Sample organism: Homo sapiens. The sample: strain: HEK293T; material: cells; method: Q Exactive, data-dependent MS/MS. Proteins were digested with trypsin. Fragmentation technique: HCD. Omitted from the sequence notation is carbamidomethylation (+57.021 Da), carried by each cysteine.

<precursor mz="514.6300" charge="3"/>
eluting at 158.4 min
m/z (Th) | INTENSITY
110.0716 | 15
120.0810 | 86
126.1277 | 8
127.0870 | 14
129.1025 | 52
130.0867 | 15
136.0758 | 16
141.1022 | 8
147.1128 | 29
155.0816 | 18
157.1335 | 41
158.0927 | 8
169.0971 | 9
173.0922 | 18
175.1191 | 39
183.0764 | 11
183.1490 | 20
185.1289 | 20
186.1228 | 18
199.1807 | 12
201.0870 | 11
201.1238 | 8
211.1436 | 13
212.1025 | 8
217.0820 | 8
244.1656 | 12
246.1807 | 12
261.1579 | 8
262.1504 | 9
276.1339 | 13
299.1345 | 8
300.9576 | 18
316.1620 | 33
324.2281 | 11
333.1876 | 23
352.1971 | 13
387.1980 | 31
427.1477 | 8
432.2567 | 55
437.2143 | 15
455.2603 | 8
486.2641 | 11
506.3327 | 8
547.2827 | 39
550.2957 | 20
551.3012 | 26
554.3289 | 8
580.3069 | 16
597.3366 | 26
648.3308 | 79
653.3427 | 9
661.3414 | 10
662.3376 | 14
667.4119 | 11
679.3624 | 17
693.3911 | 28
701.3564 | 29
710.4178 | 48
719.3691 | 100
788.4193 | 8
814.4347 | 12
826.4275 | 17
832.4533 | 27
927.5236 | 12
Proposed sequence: [+43.0058]-SGKAPILIATDVASR
Confidence: 90%
Next best: none close
Mods: carbamylation on the N-terminus
Monoisotopic mass: 1540.8573 Da
Precursor error: +7.0 ppm
Bonds covered: 11 of 14
From protein: Probable ATP-dependent RNA helicase DDX17 (DDX17, Q92841)
Location: 466-480
Species: Homo sapiens
Order taken from the database: S1-K3, P5-I6
Ions assigned: 175.12 [y_1 +R], 262.15 [y_2 +S], 333.19 [y_3 +A], 432.26 [y_4 +V], 547.28 [y_5 +D], 648.33 [y_6 +T], 719.37 [y_7 +A], 832.45 [y_8 +I], 316.16 [b_3 +[+43.0058]-SGK], 387.20 [b_4 +A], 597.34 [b_6 +PI], 710.42 [b_7 +L], 158.09 [y_1-17], 701.36 [y_7-18], 814.43 [y_8-18], 927.52 [y_9-18], 299.13 [b_3-17], 580.31 [b_6-17], 693.39 [b_7-17], 141.10 [internal AP-28], 155.08 [internal AT-18], 157.13 [internal IA-28], 169.10 [internal AP], 173.09 [internal AT], 183.15 [internal PI-28], 185.13 [internal IA], 186.12 [internal GK], 211.14 [internal PI], 217.08 [internal TD], 324.23 [internal PIL]